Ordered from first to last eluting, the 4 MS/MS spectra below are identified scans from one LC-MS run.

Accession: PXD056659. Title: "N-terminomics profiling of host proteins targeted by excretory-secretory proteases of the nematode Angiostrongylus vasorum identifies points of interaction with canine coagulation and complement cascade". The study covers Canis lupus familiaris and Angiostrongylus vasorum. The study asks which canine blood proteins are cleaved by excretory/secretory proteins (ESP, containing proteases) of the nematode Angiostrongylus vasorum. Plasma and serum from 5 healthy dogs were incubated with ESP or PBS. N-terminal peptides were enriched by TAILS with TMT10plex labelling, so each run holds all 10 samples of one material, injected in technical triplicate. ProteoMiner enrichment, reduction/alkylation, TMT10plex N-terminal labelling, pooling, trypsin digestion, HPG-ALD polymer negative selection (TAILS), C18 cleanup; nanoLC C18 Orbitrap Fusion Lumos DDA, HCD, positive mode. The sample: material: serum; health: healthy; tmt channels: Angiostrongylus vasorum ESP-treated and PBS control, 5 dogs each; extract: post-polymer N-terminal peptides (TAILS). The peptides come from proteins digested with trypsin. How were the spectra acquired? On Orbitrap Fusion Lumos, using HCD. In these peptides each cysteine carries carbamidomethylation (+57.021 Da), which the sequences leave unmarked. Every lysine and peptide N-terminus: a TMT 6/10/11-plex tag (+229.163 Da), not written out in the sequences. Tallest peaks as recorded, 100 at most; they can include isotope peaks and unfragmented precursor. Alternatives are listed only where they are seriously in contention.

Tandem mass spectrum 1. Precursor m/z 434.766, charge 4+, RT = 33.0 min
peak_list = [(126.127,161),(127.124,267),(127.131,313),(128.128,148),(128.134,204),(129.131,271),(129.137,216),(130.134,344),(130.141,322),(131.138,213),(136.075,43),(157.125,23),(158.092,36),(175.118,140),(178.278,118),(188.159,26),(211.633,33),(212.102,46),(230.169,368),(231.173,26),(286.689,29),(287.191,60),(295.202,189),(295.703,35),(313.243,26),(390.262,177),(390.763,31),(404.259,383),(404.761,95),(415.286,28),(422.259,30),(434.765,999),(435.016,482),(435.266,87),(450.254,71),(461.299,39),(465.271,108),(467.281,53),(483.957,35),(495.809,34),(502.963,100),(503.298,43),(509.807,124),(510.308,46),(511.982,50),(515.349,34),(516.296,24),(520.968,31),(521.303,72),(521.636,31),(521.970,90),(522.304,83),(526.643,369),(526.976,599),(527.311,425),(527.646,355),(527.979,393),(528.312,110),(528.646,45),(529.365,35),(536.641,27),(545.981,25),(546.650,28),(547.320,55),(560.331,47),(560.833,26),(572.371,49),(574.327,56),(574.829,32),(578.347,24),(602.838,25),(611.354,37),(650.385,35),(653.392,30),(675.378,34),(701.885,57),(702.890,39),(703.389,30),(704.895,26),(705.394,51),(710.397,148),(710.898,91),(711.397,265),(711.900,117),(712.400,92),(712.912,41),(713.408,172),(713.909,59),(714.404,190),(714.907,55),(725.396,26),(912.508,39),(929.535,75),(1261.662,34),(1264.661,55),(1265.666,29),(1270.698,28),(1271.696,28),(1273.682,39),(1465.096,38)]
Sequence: GYKPNEGKR [almost certain, 99%]
Cleavages seen: 7 of 8 | Order taken from the database: P4-N5
Peak identities: 434.765 is parent⁴⁺; 435.016 is parent⁴⁺ 13C; 404.259 is b3²⁺; 230.169 is tag ion; 130.134 is reporter ion; 130.141 is reporter ion; 127.131 is reporter ion; 129.131 is reporter ion; 127.124 is reporter ion; 129.137 is reporter ion; 131.138 is reporter ion; 128.134 is reporter ion; 295.202 is y3²⁺; 126.127 is reporter ion; 128.128 is reporter ion; 175.118 is y1; 509.807 is b5²⁺; 465.271 is y6²⁺; 404.761 is b3²⁺ 13C; 435.266 is parent⁴⁺ 13C2; 929.535 is y6; 450.254 is b2; 287.191 is b1; 574.327 is b6²⁺; 572.371 is y3-NH3; 510.308 is b5²⁺ 13C; 136.075 is Y immonium; 912.508 is y6-NH3; 158.092 is y1-NH3; 295.703 is y3²⁺ 13C; 483.957 is y8³⁺; 515.349 is y2-NH3; 574.829 is b6²⁺ 13C; 422.259 is a2; 286.689 is y3-NH3²⁺; 231.173 is tag ion 13C; 602.838 is b7²⁺

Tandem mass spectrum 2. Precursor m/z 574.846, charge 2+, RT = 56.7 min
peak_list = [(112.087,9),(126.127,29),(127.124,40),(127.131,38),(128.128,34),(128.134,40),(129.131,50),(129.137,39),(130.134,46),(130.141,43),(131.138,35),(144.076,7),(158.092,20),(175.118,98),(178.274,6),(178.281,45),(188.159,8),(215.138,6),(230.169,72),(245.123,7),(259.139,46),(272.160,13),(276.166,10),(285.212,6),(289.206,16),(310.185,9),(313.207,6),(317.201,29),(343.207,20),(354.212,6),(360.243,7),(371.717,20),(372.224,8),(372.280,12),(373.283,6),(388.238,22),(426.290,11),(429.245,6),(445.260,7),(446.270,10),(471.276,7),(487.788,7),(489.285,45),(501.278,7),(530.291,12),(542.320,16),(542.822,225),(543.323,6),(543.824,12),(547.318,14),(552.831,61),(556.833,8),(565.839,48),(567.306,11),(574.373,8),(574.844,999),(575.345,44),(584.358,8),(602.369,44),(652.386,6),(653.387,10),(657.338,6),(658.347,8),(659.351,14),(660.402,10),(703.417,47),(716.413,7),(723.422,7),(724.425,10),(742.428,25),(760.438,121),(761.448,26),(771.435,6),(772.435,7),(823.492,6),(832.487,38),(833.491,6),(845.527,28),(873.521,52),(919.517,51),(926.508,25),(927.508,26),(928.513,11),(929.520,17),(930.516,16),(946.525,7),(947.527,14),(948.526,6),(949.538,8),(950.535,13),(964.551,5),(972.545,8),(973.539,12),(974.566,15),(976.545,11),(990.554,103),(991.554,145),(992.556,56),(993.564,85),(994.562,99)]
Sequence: SATLTGLTR [almost certain, 99%]
Cleavages seen: 8 of 8 | Order taken from the database: none
Peak identities: 574.844 is parent²⁺; 760.438 is b6; 175.118 is y1; 230.169 is tag ion; 873.521 is b7; 129.131 is reporter ion; 565.839 is parent-H2O²⁺; 703.417 is b5; 130.134 is reporter ion; 259.139 is y2-NH3; 489.285 is b3; 602.369 is b4; 575.345 is parent²⁺ 13C; 130.141 is reporter ion; 128.134 is reporter ion; 127.124 is reporter ion; 129.137 is reporter ion; 832.487 is y8; 127.131 is reporter ion; 131.138 is reporter ion; 128.128 is reporter ion; 317.201 is b1; 126.127 is reporter ion; 845.527 is a7; 761.448 is b6 13C; 742.428 is b6-H2O; 388.238 is b2; 158.092 is y1-NH3; 289.206 is a1; 974.566 is b8; 547.318 is y5; 272.160 is internal LTG; 530.291 is y5-NH3; 660.402 is y6; 446.270 is y4; 276.166 is y2; 112.087 is R-NH3 immonium; 574.373 is a4; 584.358 is b4-H2O; 372.224 is y3-NH3; 471.276 is b3-H2O; 360.243 is a2; 429.245 is y4-NH3; 833.491 is y8 13C

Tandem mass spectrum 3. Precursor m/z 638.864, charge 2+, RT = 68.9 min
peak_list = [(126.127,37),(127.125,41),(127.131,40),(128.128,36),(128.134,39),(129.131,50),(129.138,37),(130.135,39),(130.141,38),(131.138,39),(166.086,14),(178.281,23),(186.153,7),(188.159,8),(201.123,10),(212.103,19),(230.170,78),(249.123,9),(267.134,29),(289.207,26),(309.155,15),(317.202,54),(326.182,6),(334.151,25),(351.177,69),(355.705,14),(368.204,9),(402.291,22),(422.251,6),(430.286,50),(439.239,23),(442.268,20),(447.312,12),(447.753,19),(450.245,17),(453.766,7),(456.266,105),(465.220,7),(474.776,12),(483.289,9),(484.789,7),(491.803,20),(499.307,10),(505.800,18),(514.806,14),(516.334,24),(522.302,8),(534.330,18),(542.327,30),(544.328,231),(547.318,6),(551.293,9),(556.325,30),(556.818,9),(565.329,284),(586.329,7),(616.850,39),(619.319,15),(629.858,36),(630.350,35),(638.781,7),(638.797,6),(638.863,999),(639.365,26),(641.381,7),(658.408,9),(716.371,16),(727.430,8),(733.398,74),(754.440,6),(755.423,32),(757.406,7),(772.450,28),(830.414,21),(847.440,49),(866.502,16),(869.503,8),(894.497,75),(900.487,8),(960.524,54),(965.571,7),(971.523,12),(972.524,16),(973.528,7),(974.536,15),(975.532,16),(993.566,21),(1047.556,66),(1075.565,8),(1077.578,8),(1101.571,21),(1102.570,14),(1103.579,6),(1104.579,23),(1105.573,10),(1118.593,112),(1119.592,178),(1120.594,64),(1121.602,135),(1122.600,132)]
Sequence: SLNPNRVTF [almost certain, 99%]
Cleavages seen: 8 of 8 | Order taken from the database: none
Peak identities: 638.863 is parent²⁺; 544.328 is b3; 456.266 is b6²⁺; 230.170 is tag ion; 894.497 is b6-NH3; 733.398 is y6; 317.202 is b1; 960.524 is y8; 430.286 is b2; 129.131 is reporter ion; 847.440 is y7; 127.125 is reporter ion; 127.131 is reporter ion; 130.135 is reporter ion; 131.138 is reporter ion; 128.134 is reporter ion; 130.141 is reporter ion; 129.138 is reporter ion; 126.127 is reporter ion; 629.858 is parent-H2O²⁺; 128.128 is reporter ion; 630.350 is parent-NH3²⁺; 755.423 is b5; 556.325 is b8²⁺; 267.134 is y2; 289.207 is a1; 639.365 is parent²⁺ 13C; 516.334 is a3; 402.291 is a2; 993.566 is b7-NH3; 830.414 is y7-NH3; 212.103 is internal NP; 447.753 is b6-NH3²⁺; 505.800 is b7²⁺; 716.371 is y6-NH3; 619.319 is y5-NH3; 166.086 is y1; 201.123 is internal VT; 368.204 is internal PNR; 249.123 is y2-H2O; 522.302 is y4; 727.430 is a5; 641.381 is b4; 547.318 is b8-H2O²⁺

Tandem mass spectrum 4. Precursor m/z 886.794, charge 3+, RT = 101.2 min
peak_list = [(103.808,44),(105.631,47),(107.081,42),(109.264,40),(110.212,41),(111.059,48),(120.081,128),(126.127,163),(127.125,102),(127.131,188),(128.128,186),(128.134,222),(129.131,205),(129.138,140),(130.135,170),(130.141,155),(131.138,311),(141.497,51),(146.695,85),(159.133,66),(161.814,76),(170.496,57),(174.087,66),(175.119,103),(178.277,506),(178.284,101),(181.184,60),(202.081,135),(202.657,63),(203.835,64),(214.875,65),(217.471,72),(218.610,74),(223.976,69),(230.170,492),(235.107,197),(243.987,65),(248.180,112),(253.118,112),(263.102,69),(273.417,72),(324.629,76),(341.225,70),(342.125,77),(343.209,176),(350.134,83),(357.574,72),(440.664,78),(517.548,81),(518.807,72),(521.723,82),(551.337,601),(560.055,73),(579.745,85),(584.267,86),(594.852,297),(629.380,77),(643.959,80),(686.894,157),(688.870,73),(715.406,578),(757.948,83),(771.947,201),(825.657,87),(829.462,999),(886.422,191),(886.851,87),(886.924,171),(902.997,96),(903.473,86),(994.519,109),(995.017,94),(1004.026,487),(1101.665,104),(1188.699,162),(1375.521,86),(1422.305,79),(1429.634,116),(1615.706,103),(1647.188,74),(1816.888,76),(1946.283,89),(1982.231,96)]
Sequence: QKTGLDSPSGIDFSDITANSF [highly likely, 90%]
Cleavages seen: 9 of 20 | Order taken from the database: Q1-D6, P8-S9, S14-D15, I16-N19, S20-F21
Peak identities: 829.462 is b12²⁺; 551.337 is b6²⁺; 715.406 is b10²⁺; 230.170 is tag ion; 1004.026 is b15²⁺; 131.138 is reporter ion; 594.852 is b7²⁺; 128.134 is reporter ion; 129.131 is reporter ion; 771.947 is b11²⁺; 235.107 is y2-H2O; 127.131 is reporter ion; 128.128 is reporter ion; 130.135 is reporter ion; 126.127 is reporter ion; 1188.699 is b7; 686.894 is b9²⁺; 130.141 is reporter ion; 129.138 is reporter ion; 202.081 is internal NS; 120.081 is F immonium; 253.118 is y2; 1101.665 is b6; 127.125 is reporter ion; 902.997 is b13²⁺; 350.134 is y3-NH3; 263.102 is internal DF; 174.087 is internal NS-CO